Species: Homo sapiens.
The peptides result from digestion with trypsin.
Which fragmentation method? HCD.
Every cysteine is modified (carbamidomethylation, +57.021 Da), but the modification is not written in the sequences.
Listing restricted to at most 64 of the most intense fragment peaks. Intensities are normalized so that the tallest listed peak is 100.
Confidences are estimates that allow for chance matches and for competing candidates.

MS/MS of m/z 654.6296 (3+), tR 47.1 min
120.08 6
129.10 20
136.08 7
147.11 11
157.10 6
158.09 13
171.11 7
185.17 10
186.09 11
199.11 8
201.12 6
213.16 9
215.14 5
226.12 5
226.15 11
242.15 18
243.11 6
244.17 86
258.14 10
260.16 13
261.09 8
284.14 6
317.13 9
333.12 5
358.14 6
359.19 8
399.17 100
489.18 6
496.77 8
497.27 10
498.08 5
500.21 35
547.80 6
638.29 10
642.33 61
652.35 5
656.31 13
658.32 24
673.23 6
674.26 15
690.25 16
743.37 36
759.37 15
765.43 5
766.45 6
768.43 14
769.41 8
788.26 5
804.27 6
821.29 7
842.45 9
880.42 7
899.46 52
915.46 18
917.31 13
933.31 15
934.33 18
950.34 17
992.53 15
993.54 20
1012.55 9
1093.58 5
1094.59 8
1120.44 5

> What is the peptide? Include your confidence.
NAM(+15.99)NQDMEIGVTPWDPK [probable, 90%]; NAMNQDM(+15.99)EIGVTPWDPK [outside chance, 5%]
Same sequence; the site is what is uncertain.

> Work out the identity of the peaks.
y1 147.11 | y2 244.17 | y3 359.19 | y5 642.33 | y6 743.37 | y7 842.45 | y8 899.46 | y9 1012.55 | b2 186.09 | b3 333.12 | b6 690.25 | b7 821.29 | b8 950.34 | b10 1120.44 | y1-H2O 129.10 | y2-H2O 226.15 | b6-NH3 673.23 | b7-NH3 804.27 | b8-NH3 933.31 | a2 158.09 | int. GVT 258.14 | int. PWD 399.17 | int. NQDM 489.18 | int. TPWD 500.21

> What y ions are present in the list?
y1, y2, y3, y5, y6, y7, y8 and y9.